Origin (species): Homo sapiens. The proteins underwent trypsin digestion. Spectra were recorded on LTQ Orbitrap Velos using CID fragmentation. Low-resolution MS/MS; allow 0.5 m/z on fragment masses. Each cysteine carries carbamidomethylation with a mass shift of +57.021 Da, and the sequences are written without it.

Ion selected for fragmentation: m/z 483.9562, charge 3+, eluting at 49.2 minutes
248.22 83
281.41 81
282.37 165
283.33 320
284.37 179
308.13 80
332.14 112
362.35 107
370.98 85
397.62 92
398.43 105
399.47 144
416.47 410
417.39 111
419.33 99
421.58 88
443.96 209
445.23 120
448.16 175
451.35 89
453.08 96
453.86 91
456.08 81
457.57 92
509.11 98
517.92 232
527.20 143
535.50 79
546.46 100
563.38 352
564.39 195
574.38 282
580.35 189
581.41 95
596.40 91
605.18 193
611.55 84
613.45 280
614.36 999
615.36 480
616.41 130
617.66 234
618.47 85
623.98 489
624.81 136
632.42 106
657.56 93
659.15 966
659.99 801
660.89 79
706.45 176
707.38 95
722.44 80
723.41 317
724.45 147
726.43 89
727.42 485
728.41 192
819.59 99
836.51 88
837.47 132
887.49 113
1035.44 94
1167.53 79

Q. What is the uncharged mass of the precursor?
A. 1448.847 Da, which is the difference m/z − 1.00728 multiplied by 3.

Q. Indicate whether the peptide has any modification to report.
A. Yes. Modification list: a SILAC label on K1, a SILAC label on K11 and a SILAC label on K12.

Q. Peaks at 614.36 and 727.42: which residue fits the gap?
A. The interval measures 113.06 and matches leucine or isoleucine (L/I), residue mass 113.08.

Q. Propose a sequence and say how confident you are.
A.
- K[Label:2H(4)]AVLFCLSEDK[Label:2H(4)]K[Label:2H(4)], almost certain

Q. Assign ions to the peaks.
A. 614.36 y5, 659.15 y11²⁺, 623.98 y10²⁺, 727.42 y6, 615.36 y5 iso1, 416.47 y10³⁺ or b4, 563.38 b5, 283.33 y2, 723.41 b6, 574.38 y9²⁺, 517.92 y8²⁺ or b9-H2O²⁺, 728.41 y6 iso1, 282.37 b5²⁺, 724.45 b6 iso1, 527.20 y4 or b9²⁺, 887.49 y7, 362.35 b6²⁺, 596.40 y5-H2O, 836.51 b7, 308.13 y5²⁺, 535.50 a5, 1167.53 b10